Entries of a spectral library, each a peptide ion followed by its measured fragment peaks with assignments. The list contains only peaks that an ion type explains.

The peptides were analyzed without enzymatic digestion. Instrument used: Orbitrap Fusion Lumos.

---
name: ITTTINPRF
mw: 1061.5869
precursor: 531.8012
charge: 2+
mass: [848.460,949.507,747.413,646.365,187.144,215.138,419.239,830.451,298.175,197.128,399.222,402.211,203.102,931.500,185.092,175.107,516.255,120.081,729.401]
rel: [1000,490,346,265,193,130,118,66,59,57,40,39,38,35,32,28,20,13,12]
ann: ["y7+","y8+","y6+","y5+","a2+","b2+","y3+","y7-H2O+","b3-H2O+","b2-H2O+","b4-H2O+","y3-NH3+","internal TT","y8-H2O+","internal TT-H2O","internal TT-CO","y4-NH3+","imm. F","y6-H2O+"]
Confidence: almost certain

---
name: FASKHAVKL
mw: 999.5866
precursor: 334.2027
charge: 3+
mass: [120.080,209.103,260.195,308.170,110.071,567.359,191.117,424.228,436.264,132.102,216.133,853.524,243.170,782.484,359.263,835.508,228.170,181.108,284.183,430.301,198.123,219.112]
rel: [1000,109,86,75,58,57,56,48,40,39,35,34,27,26,23,18,18,18,17,17,12,10]
ann: ["imm. F","internal HA","y2+","internal HAV","imm. H","y5+","a2+","internal ASKH","internal KHAV","y1+","internal SK","y8+","y2-NH3+","y7+","y3+","y8-H2O+","internal VK","internal HA-CO","y5++","y4+","internal SK-H2O","b2+"]
Confidence: almost certain

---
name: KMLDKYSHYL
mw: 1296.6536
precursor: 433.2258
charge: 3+
mass: [136.075,519.254,925.433,295.164,110.071,493.743,682.318,132.101,585.283,519.768,488.258,104.052]
rel: [1000,125,105,91,88,82,79,66,66,53,52,48]
ann: ["imm. Y","y4+","y7+","y2+","imm. H","b8-NH3++","y5+","y1+","y9++","y8++","b4+","imm. M"]
Confidence: almost certain

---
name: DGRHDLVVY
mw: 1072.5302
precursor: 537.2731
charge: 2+
mass: [793.393,694.325,765.398,581.241,892.459,182.081,281.149,666.331,864.466,136.075,775.384,199.144,466.214,171.149,329.155,776.368]
rel: [1000,880,392,344,185,107,106,90,74,40,22,15,13,13,12,11]
ann: ["b7+","b6+","a7+","b5+","b8+","y1+","y2+","a6+","a8+","imm. Y","b7-H2O+","internal VV","b4+","internal VV-CO","b3+","b7-NH3+"]
Confidence: almost certain